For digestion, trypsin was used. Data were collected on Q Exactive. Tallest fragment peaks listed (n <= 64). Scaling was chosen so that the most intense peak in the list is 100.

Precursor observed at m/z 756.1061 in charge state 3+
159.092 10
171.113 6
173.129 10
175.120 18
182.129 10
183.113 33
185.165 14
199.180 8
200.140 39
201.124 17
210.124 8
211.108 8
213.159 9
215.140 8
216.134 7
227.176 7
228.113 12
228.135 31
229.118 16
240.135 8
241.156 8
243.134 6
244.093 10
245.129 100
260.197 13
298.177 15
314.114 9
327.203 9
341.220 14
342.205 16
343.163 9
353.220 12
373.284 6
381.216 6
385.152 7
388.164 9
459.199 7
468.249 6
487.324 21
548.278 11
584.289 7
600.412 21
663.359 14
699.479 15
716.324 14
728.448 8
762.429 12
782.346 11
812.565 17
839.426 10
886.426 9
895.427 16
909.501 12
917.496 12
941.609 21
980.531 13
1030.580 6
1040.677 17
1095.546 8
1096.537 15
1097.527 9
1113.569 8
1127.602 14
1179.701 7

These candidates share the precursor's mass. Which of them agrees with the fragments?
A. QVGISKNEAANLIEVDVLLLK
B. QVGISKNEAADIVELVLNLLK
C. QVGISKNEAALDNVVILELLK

B, which is QVGISKNEAADIVELVLNLLK.

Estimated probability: 0.99
Fragment assignments: 260.197: y2 | 373.284: y3 | 487.324: y4 | 600.412: y5 | 699.479: y6 | 812.565: y7 | 941.609: y8 | 1040.677: y9 | 228.135: b2 | 1113.569: b11 | 663.359: b13 2+ | 210.124: b2-H2O | 211.108: b2-NH3 | 381.216: b4-NH3 | 468.249: b5-NH3 | 839.426: b8-NH3 | 980.531: b10-H2O | 1095.546: b11-H2O | 1096.537: b11-NH3 | 548.278: b11-H2O 2+ | 200.140: a2 | 327.203: int(VLN) | 341.220: int(LNL) | 342.205: int(IVE)